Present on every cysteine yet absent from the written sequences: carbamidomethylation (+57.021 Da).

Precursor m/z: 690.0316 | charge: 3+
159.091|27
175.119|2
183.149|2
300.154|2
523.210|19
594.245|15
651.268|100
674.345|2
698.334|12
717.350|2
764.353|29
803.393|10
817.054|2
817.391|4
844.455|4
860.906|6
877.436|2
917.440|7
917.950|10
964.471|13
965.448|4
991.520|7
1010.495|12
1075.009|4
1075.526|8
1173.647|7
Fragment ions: {"175.12": "y1", "523.21": "y4", "594.25": "y5", "651.27": "y6", "764.35": "y7", "844.46": "b7", "877.44": "y8", "964.47": "y9", "991.52": "b8", "1173.65": "b10-H2O"}
Peptide candidates:
1) MKTQLLEFISLIGAGCMR, probability 0.99
Molecular formula: C90H154N24O25S3
Calculated monoisotopic mass: 2067.0679 Da
Precursor error: +2.4 ppm
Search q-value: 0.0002
Protein match: Uncharacterized protein (PP_1835, Q88LU2)
Residues: 1-18
Organism: Pseudomonas putida
Order not shown by the fragments: M1-E7, G15-M17

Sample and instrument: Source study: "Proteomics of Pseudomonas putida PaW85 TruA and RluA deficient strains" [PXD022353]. Organism: Pseudomonas putida KT2440. Sample conditions: strain: PaW85 (KT2440 isogenic); material: whole cells; genotype: rluA deletion; medium: M9 glucose + casamino acids; time: mid-log phase. The protease used was trypsin. The spectra were recorded on LTQ Orbitrap XL.